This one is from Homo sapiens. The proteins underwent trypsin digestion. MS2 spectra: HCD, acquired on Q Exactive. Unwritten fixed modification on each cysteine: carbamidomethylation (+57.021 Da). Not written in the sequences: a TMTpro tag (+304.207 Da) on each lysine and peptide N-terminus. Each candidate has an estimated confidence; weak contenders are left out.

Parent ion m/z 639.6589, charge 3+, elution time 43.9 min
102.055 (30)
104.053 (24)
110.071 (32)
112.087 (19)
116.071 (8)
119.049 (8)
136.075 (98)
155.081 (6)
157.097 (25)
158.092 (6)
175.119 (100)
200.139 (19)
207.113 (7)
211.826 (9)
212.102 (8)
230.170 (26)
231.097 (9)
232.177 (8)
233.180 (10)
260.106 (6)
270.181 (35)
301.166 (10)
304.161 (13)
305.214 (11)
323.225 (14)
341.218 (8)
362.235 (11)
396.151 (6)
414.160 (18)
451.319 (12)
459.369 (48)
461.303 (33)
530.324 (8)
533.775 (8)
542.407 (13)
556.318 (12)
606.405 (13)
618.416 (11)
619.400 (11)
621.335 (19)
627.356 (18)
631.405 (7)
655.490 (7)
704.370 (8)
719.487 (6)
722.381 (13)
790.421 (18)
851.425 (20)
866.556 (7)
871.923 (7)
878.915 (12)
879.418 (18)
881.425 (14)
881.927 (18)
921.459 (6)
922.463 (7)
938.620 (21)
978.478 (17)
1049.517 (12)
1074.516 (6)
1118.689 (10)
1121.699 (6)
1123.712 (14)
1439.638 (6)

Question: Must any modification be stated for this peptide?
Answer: Modifications to report: none.

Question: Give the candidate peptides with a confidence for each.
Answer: GVCTEAGMYALRER (0.99)

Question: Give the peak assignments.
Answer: 102.06 Imm-E, 104.05 Imm-M, 112.09 Imm-R-NH3, 136.08 Imm-Y, 158.09 y1-NH3, 175.12 y1, 231.10 int TE, 260.11 int VC, 304.16 y2, 305.21 tag ion, 362.24 b1, 461.30 b2, 533.78 y9²⁺, 556.32 y4-NH3, 621.34 b3, 627.36 y5-NH3, 704.37 b4-H2O, 722.38 b4, 790.42 y6-NH3, 851.43 b5, 871.92 b13²⁺, 921.46 y7-NH3, 922.46 b6, 978.48 y8-NH3, 1049.52 y9-NH3, 1439.64 y12-NH3

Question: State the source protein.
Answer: 26S proteasome regulatory subunit 8 (PSMC5, P62195), residues 361 to 374.

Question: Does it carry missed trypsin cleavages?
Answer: Cleavage was missed after R12, for a total of 1.

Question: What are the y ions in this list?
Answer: y1, y2 and y9.